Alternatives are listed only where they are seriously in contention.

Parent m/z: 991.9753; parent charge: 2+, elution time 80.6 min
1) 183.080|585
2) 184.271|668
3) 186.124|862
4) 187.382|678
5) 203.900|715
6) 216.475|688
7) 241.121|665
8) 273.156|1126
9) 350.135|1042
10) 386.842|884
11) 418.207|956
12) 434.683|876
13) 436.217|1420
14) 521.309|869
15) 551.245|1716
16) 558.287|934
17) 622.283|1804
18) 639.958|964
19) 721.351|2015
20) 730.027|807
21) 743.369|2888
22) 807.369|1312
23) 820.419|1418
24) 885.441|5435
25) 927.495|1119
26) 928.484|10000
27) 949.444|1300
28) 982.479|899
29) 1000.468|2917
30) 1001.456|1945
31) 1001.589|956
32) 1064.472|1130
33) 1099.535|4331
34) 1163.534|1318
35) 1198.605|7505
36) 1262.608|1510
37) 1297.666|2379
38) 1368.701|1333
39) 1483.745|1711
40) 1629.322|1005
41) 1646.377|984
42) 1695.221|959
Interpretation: SGKYDAVVVDAAPTGETM[+15.9949]R
Probability correct: 0.99
Also possible: nothing close
Chemical formula: C83H135N23O31S
Calculated mass: 1981.9415 Da
Error: -2.8 ppm
Cleavages seen: 9 of 18
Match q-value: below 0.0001
Protein's organism: Chlorobaculum tepidum
Order not fixed by the main ion series: S1-K3, P13-R19
Matched peaks: 273.156 is b3, 350.135 is int(YDA), 418.207 is b4-H2O, 436.217 is b4, 551.245 is b5, 622.283 is b6, 721.351 is b7, 743.369 is y7-CH4SO, 807.369 is y7, 820.419 is b8, 885.441 is y9-CH4SO, 949.444 is y9, 1000.468 is y10-CH4SO, 1064.472 is y10, 1099.535 is y11-CH4SO, 1163.534 is y11, 1198.605 is y12-CH4SO, 1262.608 is y12, 1483.745 is y15-CH4SO

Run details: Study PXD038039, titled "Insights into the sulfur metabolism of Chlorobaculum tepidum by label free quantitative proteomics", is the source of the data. This one is from Chlorobaculum tepidum TLS. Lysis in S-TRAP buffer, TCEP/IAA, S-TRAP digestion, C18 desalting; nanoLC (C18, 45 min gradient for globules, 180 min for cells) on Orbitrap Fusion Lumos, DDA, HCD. Sample conditions: material: whole cell lysate; time: 20 hours post incubation. The peptides result from digestion with trypsin. Fragmentation method: HCD.